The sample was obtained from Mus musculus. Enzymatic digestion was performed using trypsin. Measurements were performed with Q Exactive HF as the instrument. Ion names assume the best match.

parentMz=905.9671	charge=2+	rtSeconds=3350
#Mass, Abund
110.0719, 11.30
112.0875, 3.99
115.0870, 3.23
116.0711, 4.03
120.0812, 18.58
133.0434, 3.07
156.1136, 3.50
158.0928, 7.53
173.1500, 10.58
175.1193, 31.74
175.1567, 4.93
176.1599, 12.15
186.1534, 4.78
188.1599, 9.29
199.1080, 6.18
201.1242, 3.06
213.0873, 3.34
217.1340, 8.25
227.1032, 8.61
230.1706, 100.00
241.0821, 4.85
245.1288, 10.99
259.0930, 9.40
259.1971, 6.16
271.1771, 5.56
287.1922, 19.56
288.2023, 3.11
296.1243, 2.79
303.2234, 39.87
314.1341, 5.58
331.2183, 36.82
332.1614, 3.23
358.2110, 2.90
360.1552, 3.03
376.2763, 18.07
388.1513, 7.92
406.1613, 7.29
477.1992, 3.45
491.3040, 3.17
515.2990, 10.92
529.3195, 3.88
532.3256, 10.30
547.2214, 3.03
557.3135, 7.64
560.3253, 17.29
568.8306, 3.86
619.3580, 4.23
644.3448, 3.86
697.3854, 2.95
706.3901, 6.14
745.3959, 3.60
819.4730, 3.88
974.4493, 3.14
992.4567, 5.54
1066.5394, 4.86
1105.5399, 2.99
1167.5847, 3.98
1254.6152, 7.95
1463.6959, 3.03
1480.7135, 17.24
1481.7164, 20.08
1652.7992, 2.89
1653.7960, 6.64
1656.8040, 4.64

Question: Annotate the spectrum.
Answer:
112.0875	imm(R-NH3)
120.0812	imm(F)
133.0434	imm(C(cam))
158.0928	y1-NH3
175.1193	y1
230.1706	intact tag
271.1771	y2-NH3
288.2023	y2
296.1243	internal PES-H2O
303.2234	a1
314.1341	internal PES
331.2183	b1
332.1614	internal SPF
358.2110	internal PFL
515.2990	y4-NH3
529.3195	a3
532.3256	y4
557.3135	b3
619.3580	y5
644.3448	b4
706.3901	y6
745.3959	b5
819.4730	y7
974.4493	b7-H2O
992.4567	b7
1066.5394	y9
1105.5399	b8
1167.5847	y10
1254.6152	y11
1463.6959	y13-NH3
1480.7135	y13
1481.7164	y13 isotope

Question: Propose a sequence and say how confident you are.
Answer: [TMT6plex]-TPESTC[Carbamidomethyl]SLSSPFLR
Estimated confidence: 99%
Also possible: -

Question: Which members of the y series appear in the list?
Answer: y1, y2, y4, y5, y6, y7, y9, y10, y11 and y13.

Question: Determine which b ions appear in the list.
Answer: b1, b3, b4, b5, b7 and b8.

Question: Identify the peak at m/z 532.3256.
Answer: The peak at m/z 532.3256 belongs to y4, i.e. the last 4 residues (PFLR), charge 1+.

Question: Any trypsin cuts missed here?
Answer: No, none.